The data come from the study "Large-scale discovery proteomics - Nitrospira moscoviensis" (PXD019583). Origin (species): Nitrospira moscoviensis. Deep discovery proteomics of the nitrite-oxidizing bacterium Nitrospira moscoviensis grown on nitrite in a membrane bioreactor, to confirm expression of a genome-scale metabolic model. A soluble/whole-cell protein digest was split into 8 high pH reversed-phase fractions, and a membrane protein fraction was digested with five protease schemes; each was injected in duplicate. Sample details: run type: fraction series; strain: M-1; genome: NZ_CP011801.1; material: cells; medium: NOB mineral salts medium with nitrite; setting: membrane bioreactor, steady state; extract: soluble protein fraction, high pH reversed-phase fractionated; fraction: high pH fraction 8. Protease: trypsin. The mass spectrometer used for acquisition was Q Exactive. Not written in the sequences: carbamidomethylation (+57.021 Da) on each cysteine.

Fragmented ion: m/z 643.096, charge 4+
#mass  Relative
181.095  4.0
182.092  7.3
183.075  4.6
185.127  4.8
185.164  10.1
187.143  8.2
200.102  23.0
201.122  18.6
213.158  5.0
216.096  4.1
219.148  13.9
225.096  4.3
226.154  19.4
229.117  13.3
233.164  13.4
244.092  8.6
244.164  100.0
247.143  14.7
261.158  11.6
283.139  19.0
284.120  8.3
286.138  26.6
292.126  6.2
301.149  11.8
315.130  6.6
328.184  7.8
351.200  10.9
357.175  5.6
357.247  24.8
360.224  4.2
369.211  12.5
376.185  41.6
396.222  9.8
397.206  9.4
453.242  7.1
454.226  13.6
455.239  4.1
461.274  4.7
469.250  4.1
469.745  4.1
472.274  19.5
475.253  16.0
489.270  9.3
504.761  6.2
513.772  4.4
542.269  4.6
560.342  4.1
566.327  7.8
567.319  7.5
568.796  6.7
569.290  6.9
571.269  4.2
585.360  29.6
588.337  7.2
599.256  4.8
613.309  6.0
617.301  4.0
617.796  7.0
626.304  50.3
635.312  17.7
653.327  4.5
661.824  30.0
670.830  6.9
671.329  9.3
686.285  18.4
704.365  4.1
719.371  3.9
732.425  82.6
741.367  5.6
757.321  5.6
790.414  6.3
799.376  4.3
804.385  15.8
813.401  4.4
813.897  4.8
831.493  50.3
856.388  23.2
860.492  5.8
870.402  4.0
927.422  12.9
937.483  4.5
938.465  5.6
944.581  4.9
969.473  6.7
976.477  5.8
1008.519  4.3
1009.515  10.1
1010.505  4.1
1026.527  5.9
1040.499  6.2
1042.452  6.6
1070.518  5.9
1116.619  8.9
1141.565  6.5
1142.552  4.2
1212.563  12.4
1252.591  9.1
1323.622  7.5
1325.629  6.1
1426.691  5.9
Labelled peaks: 244.16: y2 +PK | 357.25: y3 +L | 472.27: y4 +D | 585.36: y5 +L | 732.43: y6 +F | 831.49: y7 +V | 944.58: y8 +I | 1116.62: y10 +GD | 200.10: b2 +QA | 301.15: b3 +T | 1026.53: b10 | 513.77: b10++ | 635.31: b12++ +QD | 670.83: b13++ +A | 813.40: b16++ +LGD | 226.15: y2-H2O | 182.09: b2-H2O | 183.08: b2-NH3 | 283.14: b3-H2O | 284.12: b3-NH3 | 396.22: b4-H2O | 397.21: b4-NH3 | 453.24: b5-H2O | 454.23: b5-NH3 | 566.33: b6-H2O | 790.41: b8-H2O | 937.48: b9-H2O | 938.47: b9-NH3 | 469.25: b9-H2O++ | 1008.52: b10-H2O | 504.76: b10-H2O++ | 568.80: b11-H2O++ | 569.29: b11-NH3++ | 1252.59: b12-NH3 | 626.30: b12-H2O++ | 1323.62: b13-NH3 | 661.82: b13-H2O++ | 804.39: b16-H2O++ | 185.13: int. AL | 185.16: int. IV-CO | 201.12: int. IS | 213.16: int. IV | 216.10: int. QD-CO | 219.15: int. VF-CO | 225.10: int. SH | 229.12: int. DI | 233.16: int. FL-CO | 244.09: int. QD | 247.14: int. VF | 261.16: int. FL | 286.14: int. LGD | 315.13: int. AQD | 328.18: int. DIV | 357.18: int. DALG | 360.22: int. IVF | 376.19: int. FLD | 475.25: int. DIVF | 489.27: int. FLDL | 671.33: b13++ isotope | 813.90: b16++ isotope
Rank 1: QATIGISHFAQDALGDIVFLDLPK
How sure: confident, 99%
Modifications: none; Chemical formula: C118H185N29O35; Matched intensity: 77%; Cleavages seen: 13 of 23; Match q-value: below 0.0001; Protein: Glycine cleavage system H protein (gcvH, A0A0K2GBJ0); Taxon: Nitrospira moscoviensis; Residues whose order the peaks leave open: Q1-A2, I4-A10, Q11-D12, G15-D16, P23-K24